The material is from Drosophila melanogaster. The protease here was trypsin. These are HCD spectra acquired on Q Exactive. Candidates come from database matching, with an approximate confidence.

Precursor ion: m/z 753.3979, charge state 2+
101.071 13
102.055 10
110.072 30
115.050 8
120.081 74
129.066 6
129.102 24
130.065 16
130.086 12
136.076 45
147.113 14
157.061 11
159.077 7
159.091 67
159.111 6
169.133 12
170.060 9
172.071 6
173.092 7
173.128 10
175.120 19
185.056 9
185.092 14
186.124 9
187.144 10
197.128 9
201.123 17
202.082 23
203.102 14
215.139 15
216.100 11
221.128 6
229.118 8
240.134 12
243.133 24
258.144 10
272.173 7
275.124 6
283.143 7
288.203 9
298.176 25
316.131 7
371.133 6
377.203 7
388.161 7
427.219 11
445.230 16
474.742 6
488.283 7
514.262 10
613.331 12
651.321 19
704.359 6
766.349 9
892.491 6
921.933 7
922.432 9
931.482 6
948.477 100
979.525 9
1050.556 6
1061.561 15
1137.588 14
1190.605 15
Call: TTIELPFSEAELR (confidence 99%)
Mods: none
Calculated mass: 1504.7773 Da
Intensity explained: 35%
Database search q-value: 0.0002
Protein's organism: Drosophila melanogaster
Observed mass: 1504.781 Da
Specificity: one end was not made by the enzyme
Order not shown by the fragments: P6-F7, S8-E9, A10-E11
Identified fragments:
| m/z | ion |
|---|---|
| 948.477 | y8 |
| 120.081 | F immonium |
| 298.176 | b3-18 |
| 175.120 | y1 |
| 445.230 | b4 |
| 1190.605 | y10 |
| 1061.561 | y9 |
| 185.092 | b2-18 |
| 203.102 | b2 |
| 427.219 | b4-18 |
| 102.055 | E immonium |
| 288.203 | y2 |
| 488.283 | y4 |
| 474.742 | y8^2+ |
| 704.359 | y6 |